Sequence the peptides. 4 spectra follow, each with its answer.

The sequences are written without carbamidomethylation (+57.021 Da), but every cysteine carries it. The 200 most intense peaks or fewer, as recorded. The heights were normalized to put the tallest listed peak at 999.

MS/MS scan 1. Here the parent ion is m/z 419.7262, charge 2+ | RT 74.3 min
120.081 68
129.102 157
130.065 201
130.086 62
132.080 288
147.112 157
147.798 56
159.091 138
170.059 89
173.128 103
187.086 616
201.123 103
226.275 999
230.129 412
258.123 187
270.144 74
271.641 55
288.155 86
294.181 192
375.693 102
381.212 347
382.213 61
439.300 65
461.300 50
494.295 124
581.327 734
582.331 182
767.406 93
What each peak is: 147.112 (y1), 294.181 (y2), 381.212 (y3), 494.295 (y4), 581.327 (y5), 767.406 (y6), 258.123 (b2), 129.102 (y1-H2O), 130.086 (y1-NH3), 375.693 (y6-NH3^2), 230.129 (a2), 173.128 (SI-CO internal), 201.123 (SI internal), 270.144 (SIS-H2O internal), 288.155 (SIS internal), 120.081 (imm F), 159.091 (imm W), 382.213 (y3 13C), 582.331 (y5 13C)
First choice: AWSISFK (near certain)

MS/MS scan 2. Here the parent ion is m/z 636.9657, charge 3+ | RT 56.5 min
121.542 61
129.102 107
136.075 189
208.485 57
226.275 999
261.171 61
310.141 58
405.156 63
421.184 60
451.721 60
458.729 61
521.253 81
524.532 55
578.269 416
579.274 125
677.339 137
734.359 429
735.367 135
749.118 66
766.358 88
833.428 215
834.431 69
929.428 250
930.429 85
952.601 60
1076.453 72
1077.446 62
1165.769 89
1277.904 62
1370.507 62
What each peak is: 521.253 (y4), 578.269 (y5), 677.339 (y6), 734.359 (y7), 833.428 (y8), 766.358 (b8), 929.428 (b9), 1076.453 (b10), 405.156 (y3-NH3), 129.102 (a2), 136.075 (imm Y), 579.274 (y5 13C), 735.367 (y7 13C), 834.431 (y8 13C), 930.429 (b9 13C)
First choice: GVVHCVGGYM[Oxidation]VGVGVSCR (very likely)

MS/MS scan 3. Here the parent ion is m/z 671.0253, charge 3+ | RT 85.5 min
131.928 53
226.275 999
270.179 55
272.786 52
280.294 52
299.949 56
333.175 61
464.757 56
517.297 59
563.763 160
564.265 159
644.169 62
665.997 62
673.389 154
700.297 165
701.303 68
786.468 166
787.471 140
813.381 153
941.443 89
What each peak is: 333.175 (y3), 517.297 (y5), 673.389 (y7), 786.468 (y8), 700.297 (b6), 813.381 (b7), 941.443 (b8), 563.763 (b10^2), 270.179 (VLG internal), 564.265 (b10^2 13C), 701.303 (b6 13C), 787.471 (y8 13C)
First choice: RQEGDNIQNAVLGVIAEGK (very likely)

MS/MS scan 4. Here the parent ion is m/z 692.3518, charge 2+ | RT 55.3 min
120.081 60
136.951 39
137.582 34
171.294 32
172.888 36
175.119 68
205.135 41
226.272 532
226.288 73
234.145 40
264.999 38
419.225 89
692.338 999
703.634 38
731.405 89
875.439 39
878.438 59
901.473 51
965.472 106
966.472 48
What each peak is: 234.145 (y2), 731.405 (y7), 878.438 (y8), 419.225 (b4), 965.472 (b9), 901.473 (y9-CH4SO), 120.081 (imm F), 966.472 (b9 13C)
First choice: LGTFSM[Oxidation]AQLGQSK (very likely)

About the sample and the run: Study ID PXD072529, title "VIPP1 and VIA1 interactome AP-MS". Organisms in this study: Synechocystis sp. PCC 6803 and Chlamydomonas reinhardtii. Conditions of this sample: extract: co-immunoprecipitation eluate, in-gel trypsin digest. Cleavage enzyme: trypsin. The data were collected using HCD fragmentation.